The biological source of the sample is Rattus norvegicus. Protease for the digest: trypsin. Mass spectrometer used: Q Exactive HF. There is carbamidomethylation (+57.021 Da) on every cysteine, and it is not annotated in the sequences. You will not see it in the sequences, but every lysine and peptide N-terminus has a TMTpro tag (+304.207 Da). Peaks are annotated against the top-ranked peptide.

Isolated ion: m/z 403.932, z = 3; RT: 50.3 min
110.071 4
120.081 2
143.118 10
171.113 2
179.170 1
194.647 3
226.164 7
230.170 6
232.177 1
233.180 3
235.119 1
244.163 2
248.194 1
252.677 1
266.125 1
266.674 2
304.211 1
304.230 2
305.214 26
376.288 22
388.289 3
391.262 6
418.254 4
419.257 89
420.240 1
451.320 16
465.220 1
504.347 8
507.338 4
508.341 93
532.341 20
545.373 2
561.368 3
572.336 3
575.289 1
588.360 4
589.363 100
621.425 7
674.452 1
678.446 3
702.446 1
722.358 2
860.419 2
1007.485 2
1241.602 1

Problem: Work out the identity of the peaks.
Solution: 143.118 [int. GL-CO], 171.113 [int. GL], 226.164 [y1++], 305.214 [intact tag], 451.320 [y1], 504.347 [a3], 508.341 [y2], 532.341 [b3], 561.368 [a4], 589.363 [b4], 621.425 [y3], 674.452 [a5], 678.446 [y4], 702.446 [b5]

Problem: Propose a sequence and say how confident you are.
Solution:
* AVGGLGK (prob. 0.95)

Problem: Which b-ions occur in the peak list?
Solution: b3, b4 and b5.

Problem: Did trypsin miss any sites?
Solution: The peptide contains none.

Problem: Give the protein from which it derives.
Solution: Dermcidin (DCD, P81605, Homo sapiens), residues 76 to 82.

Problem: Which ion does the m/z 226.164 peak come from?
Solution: Identity of m/z 226.164: y1++ - the last residue (K), charge 2+.